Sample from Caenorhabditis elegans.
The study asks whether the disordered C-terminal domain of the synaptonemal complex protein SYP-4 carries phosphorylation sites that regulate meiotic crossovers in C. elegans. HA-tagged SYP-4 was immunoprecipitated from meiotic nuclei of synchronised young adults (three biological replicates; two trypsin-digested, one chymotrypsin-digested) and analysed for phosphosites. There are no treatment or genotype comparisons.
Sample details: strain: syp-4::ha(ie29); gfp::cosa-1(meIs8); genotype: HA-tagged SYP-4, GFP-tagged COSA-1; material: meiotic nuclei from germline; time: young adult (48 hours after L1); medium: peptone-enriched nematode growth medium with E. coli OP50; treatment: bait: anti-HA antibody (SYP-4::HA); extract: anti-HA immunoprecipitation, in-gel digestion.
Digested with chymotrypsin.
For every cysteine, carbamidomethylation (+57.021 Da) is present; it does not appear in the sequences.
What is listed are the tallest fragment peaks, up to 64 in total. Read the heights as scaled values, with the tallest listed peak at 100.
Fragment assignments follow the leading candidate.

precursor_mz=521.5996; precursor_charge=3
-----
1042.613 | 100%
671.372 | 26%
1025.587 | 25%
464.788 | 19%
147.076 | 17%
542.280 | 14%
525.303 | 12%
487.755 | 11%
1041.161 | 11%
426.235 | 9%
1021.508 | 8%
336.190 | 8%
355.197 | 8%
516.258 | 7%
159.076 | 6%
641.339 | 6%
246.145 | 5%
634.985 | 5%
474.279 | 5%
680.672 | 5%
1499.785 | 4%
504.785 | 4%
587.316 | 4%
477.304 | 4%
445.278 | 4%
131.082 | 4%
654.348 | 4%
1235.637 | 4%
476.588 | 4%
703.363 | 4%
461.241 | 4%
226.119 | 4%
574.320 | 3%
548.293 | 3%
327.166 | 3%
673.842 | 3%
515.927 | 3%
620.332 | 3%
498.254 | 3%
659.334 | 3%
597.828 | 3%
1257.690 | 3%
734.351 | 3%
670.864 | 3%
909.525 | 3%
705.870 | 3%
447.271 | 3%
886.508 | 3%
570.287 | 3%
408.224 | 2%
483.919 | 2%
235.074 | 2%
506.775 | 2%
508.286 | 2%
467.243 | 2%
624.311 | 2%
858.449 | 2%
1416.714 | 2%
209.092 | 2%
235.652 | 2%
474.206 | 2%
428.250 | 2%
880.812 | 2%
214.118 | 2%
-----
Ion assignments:
- 147.076: y1
- 246.145: y2
- 445.278: y4
- 574.320: y5
- 671.372: y6
- 336.190: y6(2+)
- 1257.690: y11
- 159.076: b2
- 659.334: b12(2+)
- 1416.714: b13
- 428.250: y4-NH3
- 654.348: y6-NH3
- 620.332: y11-H2O(2+)
- 131.082: a2
- 515.927: prec-NH3(3+)
- 355.197: KPE internal
- 426.235: PEKA internal
- 525.303: PEKAV internal
Top candidate: ASM[Oxidation]DKTNKPEKAVQ (99%)
Elemental formula: C64H111N19O24S; Precursor mass error: -0.0 ppm; Source protein: Synaptonemal complex protein 4 (syp-4, Q9N5K3); Specificity: one end was not made by the enzyme